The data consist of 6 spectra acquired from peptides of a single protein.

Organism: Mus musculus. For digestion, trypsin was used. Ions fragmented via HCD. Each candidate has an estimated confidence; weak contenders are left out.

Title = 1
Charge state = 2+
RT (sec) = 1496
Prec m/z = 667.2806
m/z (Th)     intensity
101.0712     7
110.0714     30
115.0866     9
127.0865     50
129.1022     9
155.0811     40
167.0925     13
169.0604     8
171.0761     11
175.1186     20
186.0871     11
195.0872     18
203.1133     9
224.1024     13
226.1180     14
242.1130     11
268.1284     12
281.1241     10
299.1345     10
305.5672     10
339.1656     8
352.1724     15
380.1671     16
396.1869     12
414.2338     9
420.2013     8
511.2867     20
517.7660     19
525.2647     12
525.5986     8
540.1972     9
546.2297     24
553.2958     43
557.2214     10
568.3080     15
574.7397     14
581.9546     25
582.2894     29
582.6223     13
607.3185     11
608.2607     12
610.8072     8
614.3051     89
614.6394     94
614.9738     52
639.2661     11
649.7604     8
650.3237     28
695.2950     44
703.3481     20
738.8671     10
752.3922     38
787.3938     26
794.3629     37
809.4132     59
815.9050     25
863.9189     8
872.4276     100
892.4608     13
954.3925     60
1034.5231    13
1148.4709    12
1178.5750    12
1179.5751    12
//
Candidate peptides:
  GQGHC[Carbamidomethyl]VSGMGMGR [99%]
Fragment ions:
immonium Q 101.0712
immonium H 110.0714
b2-NH3 169.0604
y1 175.1186
b2 186.0871
a4 352.1724
b4 380.1671
y4 420.2013
b5 540.1972
y10^2 546.2297
y11^2 574.7397
y6 608.2607
b6 639.2661
y7 695.2950
y8 794.3629
y9 954.3925
y11 1148.4709

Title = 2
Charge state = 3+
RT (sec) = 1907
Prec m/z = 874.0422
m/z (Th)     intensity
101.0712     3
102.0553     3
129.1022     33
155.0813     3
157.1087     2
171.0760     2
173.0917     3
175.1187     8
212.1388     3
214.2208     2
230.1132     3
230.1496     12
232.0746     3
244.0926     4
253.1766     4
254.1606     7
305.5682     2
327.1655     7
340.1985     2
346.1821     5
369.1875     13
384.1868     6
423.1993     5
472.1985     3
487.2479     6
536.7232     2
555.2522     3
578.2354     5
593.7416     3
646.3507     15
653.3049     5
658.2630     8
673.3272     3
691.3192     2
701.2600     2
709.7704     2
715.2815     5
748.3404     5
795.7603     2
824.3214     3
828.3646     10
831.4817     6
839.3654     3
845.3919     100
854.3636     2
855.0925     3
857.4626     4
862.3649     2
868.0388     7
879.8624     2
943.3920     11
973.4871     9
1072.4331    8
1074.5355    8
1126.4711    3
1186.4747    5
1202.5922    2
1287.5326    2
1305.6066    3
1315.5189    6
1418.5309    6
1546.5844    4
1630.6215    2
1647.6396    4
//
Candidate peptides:
  RPDGEGCIDENECQTKPGICENGR [99%]
Fragment ions:
immonium Q 101.0712
immonium E 102.0553
int. PG 155.0813
y1-H2O 157.1087
y1 175.1187
int. TK-H2O 212.1388
int. QT 230.1132
int. TK 230.1496
int. CQ 232.0746
int. EN 244.0926
b2 254.1606
y3 346.1821
b3 369.1875
y8^2 423.1993
b9^2 472.1985
y9^2 487.2479
b10^2 536.7232
b5 555.2522
y5 578.2354
b11^2 593.7416
y12^2 653.3049
b12^2 658.2630
y6 691.3192
b13-NH3^2 701.2600
b13^2 709.7704
b7 715.2815
y7 748.3404
b15^2 824.3214
b8 828.3646
y15^2 839.3654
y8 845.3919
precursor-H2O^3 868.0388
b16-NH3^2 879.8624
b9 943.3920
y9 973.4871
b10 1072.4331
y10 1074.5355
y21^2 1126.4711
b11 1186.4747
y11 1202.5922
a12 1287.5326
y12 1305.6066
b12 1315.5189
b13 1418.5309
b14 1546.5844
b15-NH3 1630.6215
b15 1647.6396

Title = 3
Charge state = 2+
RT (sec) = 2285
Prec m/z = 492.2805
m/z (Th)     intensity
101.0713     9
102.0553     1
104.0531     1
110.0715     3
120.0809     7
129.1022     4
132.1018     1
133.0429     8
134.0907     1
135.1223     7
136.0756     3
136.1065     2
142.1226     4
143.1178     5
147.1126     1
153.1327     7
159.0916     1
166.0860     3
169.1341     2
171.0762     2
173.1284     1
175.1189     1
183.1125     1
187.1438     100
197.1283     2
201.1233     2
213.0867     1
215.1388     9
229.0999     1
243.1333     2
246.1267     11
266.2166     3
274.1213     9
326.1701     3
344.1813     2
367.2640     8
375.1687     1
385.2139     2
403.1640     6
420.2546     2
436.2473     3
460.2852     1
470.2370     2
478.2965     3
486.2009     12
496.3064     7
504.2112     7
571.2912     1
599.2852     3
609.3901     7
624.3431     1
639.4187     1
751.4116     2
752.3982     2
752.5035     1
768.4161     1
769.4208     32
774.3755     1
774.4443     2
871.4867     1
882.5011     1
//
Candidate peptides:
  TIC[Carbamidomethyl]IETIK[Label:13C(6)] [99%]
Fragment ions:
immonium E 102.0553
immonium C(cam) 133.0429
y1-H2O 135.1223
y1-NH3 136.1065
y1 153.1327
a2 187.1438
b2-H2O 197.1283
b2 215.1388
int. IE 243.1333
int. IC[Carbamidomethyl]-CO 246.1267
y2 266.2166
int. IC[Carbamidomethyl] 274.1213
int. IET-H2O 326.1701
int. IET 344.1813
y3 367.2640
b3 375.1687
y6^2 385.2139
int. C[Carbamidomethyl]IE 403.1640
y4-H2O 478.2965
y4 496.3064
int. C[Carbamidomethyl]IET 504.2112
b5-H2O 599.2852
y5 609.3901
y6-H2O 751.4116
y6-NH3 752.3982
y6 769.4208
y7 882.5011

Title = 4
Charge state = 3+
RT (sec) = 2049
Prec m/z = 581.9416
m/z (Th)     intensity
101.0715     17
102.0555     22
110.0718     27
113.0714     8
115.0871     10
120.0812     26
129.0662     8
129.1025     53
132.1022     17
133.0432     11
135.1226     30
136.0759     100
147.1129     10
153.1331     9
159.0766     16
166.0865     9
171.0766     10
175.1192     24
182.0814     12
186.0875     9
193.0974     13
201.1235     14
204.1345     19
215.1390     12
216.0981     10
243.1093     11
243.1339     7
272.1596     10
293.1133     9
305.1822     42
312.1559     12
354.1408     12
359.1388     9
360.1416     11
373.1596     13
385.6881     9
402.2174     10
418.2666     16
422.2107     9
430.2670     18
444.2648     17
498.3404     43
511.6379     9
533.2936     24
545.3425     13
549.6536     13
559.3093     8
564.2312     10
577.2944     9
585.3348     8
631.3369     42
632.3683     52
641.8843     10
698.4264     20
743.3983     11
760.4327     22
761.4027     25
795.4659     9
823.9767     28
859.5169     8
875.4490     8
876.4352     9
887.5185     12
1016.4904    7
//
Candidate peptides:
  KC[Carbamidomethyl]IC[Carbamidomethyl]NSGYEVDITGK [99%]
Fragment ions:
immonium E 102.0555
y1-H2O 129.1025
immonium C(cam) 133.0432
immonium Y 136.0759
y1 147.1129
b3-NH3^2 193.0974
y4-NH3^2 201.1235
y2 204.1345
int. ITG 272.1596
y3 305.1822
b6-H2O^2 373.1596
b3 402.2174
y4 418.2666
y5 533.2936
y6 632.3683
y7-H2O 743.3983
y7 761.4027

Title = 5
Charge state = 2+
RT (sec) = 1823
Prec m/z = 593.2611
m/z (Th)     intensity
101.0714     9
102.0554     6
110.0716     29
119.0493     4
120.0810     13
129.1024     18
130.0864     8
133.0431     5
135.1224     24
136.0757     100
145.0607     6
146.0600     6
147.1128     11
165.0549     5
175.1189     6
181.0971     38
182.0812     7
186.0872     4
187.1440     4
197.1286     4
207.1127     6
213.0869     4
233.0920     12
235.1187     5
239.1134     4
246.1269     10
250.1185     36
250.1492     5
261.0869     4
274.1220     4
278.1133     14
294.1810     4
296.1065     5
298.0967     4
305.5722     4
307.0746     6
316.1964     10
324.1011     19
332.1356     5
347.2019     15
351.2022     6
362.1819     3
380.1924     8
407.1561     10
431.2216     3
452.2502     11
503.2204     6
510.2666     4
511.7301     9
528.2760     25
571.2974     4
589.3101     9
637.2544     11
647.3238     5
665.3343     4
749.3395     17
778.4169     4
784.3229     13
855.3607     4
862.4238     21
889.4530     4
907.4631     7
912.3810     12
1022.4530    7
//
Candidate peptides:
  YC[Carbamidomethyl]LC[Carbamidomethyl]HTGFK [99%]
Fragment ions:
immonium H 110.0716
immonium F 120.0810
y1-H2O 129.1024
y1-NH3 130.0864
immonium C(cam) 133.0431
immonium Y 136.0757
y1 147.1128
int. HT 239.1134
int. C[Carbamidomethyl]L-CO 246.1269
int. C[Carbamidomethyl]L 274.1220
y2 294.1810
a2 296.1065
int. C[Carbamidomethyl]H 298.0967
b2 324.1011
y3 351.2022
y4 452.2502
y8-NH3^2 503.2204
y8^2 511.7301
y5-H2O 571.2974
y5 589.3101
y6 749.3395
y7 862.4238
y8 1022.4530

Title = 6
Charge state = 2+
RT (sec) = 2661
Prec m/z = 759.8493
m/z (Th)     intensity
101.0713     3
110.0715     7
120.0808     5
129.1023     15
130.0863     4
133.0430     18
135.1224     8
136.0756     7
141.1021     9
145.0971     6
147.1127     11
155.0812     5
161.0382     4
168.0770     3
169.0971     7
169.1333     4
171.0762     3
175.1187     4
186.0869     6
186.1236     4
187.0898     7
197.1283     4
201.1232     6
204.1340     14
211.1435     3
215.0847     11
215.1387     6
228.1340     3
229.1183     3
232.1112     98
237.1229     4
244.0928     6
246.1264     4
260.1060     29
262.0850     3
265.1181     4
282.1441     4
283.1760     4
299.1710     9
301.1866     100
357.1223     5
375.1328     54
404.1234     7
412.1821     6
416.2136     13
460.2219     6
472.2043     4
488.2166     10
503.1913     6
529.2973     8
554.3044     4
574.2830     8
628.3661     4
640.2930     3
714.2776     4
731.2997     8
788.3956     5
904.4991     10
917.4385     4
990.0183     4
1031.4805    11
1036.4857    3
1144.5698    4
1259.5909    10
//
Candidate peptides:
  C[Carbamidomethyl]VDINEC[Carbamidomethyl]VLDPGK [99%]
Fragment ions:
y1-H2O 129.1023
y1-NH3 130.0863
a1 133.0430
y1 147.1127
int. PG 155.0812
y2-H2O 186.1236
int. DI-CO 201.1232
y2 204.1340
int. IN 228.1340
int. DI 229.1183
a2 232.1112
int. NE 244.0928
b2 260.1060
y3-H2O 283.1760
y3 301.1866
b3-H2O 357.1223
b3 375.1328
int. NEC[Carbamidomethyl] 404.1234
y4 416.2136
a4 460.2219
int. DINE 472.2043
b4 488.2166
int. NEC[Carbamidomethyl]V 503.1913
y5 529.2973
y6 628.3661
b6-NH3 714.2776
b6 731.2997
y7 788.3956
y8 917.4385
y9 1031.4805
y10 1144.5698
y11 1259.5909

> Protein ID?
Fibrillin-1 (Fbn1, Q61554).